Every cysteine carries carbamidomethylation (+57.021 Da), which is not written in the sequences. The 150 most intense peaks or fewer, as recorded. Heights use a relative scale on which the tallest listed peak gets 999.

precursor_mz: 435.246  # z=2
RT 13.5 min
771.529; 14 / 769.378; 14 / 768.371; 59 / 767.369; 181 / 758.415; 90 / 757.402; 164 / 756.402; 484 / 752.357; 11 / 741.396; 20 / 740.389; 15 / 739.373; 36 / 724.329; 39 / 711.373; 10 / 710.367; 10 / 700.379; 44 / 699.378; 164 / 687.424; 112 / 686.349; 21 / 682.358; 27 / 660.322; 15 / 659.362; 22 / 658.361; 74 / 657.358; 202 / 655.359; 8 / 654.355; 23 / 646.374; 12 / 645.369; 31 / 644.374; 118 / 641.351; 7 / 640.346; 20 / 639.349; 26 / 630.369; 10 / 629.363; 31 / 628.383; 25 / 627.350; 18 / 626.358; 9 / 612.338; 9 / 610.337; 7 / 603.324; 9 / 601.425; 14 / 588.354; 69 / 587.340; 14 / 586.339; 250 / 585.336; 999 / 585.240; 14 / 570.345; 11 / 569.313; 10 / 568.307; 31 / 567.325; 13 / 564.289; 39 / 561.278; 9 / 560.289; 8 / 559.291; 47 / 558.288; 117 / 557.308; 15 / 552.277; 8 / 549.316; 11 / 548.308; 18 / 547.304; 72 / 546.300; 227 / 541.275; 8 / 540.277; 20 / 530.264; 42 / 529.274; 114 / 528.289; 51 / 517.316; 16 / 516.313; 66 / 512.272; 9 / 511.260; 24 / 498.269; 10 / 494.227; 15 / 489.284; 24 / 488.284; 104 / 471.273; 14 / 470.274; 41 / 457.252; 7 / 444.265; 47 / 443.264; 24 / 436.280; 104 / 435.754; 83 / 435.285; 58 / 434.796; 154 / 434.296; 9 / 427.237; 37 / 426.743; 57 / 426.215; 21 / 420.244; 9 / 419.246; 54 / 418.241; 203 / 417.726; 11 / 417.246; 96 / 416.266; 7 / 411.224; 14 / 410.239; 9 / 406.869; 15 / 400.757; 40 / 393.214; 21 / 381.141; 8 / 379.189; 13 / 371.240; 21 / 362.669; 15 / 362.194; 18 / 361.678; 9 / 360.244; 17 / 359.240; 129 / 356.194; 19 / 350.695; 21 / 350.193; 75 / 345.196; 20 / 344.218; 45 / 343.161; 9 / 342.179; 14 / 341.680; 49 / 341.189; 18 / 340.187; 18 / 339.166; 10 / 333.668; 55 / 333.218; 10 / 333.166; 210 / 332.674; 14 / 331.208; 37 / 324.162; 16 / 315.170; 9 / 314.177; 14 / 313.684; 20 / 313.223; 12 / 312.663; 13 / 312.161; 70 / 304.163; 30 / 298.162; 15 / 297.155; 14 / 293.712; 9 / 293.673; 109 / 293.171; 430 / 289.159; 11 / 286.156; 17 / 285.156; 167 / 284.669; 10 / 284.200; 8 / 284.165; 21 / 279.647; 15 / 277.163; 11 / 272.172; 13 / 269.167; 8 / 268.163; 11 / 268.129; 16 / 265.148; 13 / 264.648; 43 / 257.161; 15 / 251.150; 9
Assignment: LGNPELAR (99%)
Elemental formula: C37H64N12O12
Intensity explained: 45%
Bonds covered: 5 of 7
Species: Myxococcus xanthus
Fragment matches: 257.161 (a3); 268.129 (b3-NH3); 284.165 (y5-H2O++); 284.669 (y5-H2O++ M+1); 285.156 (b3); 286.156 (b3 M+1); 293.171 (y5++); 293.673 (y5++ M+1); 340.187 (internal PEL); 341.680 (y6-NH3++); 342.179 (y6-NH3++ M+1); 350.193 (y6++); 350.695 (y6++ M+1); 359.240 (y3); 360.244 (y3 M+1); 411.224 (internal PELA); 470.274 (y4-H2O); 471.273 (y4-H2O M+1); 488.284 (y4); 489.284 (y4 M+1); 494.227 (b5-NH3); 567.325 (y5-H2O); 568.307 (y5-NH3); 569.313 (y5-NH3 M+1); 585.336 (y5); 586.339 (y5 M+1); 587.340 (y5 M+2); 682.358 (y6-NH3); 699.378 (y6); 700.379 (y6 M+1); 739.373 (y7-NH3); 756.402 (y7); 757.402 (y7 M+1)
Another precursor seems to contribute: KSQVDVVQSVGR [z=3] - 331.208 (y3); 418.241 (y4); 443.264 (b4); 546.300 (y5); 558.288 (b5); 645.369 (y6); 657.358 (b6)

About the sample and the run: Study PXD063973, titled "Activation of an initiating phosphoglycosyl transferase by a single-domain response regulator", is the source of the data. The sample was taken from Myxococcus xanthus DK 1622. The sample: strain: DK1622 background; material: cells. Enzyme used for proteolysis: trypsin. Recorded with HCD fragmentation (instrument: Orbitrap Exploris 480).